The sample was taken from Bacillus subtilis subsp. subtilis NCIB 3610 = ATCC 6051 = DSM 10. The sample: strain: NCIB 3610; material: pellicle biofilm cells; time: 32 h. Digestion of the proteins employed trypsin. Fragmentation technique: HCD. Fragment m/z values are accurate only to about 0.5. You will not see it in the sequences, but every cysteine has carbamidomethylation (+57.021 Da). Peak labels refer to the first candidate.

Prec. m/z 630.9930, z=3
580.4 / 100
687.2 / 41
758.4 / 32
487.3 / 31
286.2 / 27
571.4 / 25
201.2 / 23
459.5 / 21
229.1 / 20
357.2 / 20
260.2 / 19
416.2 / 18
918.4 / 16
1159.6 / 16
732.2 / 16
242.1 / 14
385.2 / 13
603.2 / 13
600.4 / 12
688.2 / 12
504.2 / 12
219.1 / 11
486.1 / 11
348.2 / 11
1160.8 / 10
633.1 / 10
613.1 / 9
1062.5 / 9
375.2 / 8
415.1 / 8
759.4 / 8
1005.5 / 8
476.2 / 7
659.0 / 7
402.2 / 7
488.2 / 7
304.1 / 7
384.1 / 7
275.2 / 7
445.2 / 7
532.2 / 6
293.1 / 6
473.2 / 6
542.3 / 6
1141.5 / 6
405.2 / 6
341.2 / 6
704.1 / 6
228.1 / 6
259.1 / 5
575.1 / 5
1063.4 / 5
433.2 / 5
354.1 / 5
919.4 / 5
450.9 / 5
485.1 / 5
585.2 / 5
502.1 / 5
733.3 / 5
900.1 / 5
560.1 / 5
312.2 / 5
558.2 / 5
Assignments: 260.2 [y2+]; 416.2 [y4+]; 487.3 [y5+]; 600.4 [y6+]; 687.2 [y7+]; 758.4 [y8+]; 918.4 [y9+]; 459.5 [y9++]; 1005.5 [y10+]; 1062.5 [y11+]; 1159.6 [y12+]; 580.4 [y12++]; 229.1 [b2+]; 286.2 [b3+]; 385.2 [b4+]; 532.2 [b5+]; 603.2 [b6+]; 732.2 [b7+]; 415.1 [b8++]; 242.1 [y2-H2O+]; 341.2 [y3-H2O+]; 571.4 [y12-H2O++]; 585.2 [b6-H2O+]; 558.2 [b11-H2O++]; 504.2 [a5+]; 488.2 [y5+ iso1]; 688.2 [y7+ iso1]; 733.3 [b7+ iso1]; 759.4 [y8+ iso1]; 919.4 [y9+ iso1]; 1063.4 [y11+ iso1]; 1160.8 [y12+ iso1]
Sequence: VEGVFAEPGSCASIAGVLK - 0.99
Modified residues: only the fixed ones; Molecular formula: C83H135N21O27S; Monoisotopic mass: 1889.9557 Da; Precursor error: +0.8 ppm; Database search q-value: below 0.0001; From protein: Threonine synthase (thrC, P04990); Position in protein: 278-296; Species: Bacillus subtilis; Order not fixed by the main ion series: V1-E2, G16-V17, L18-K19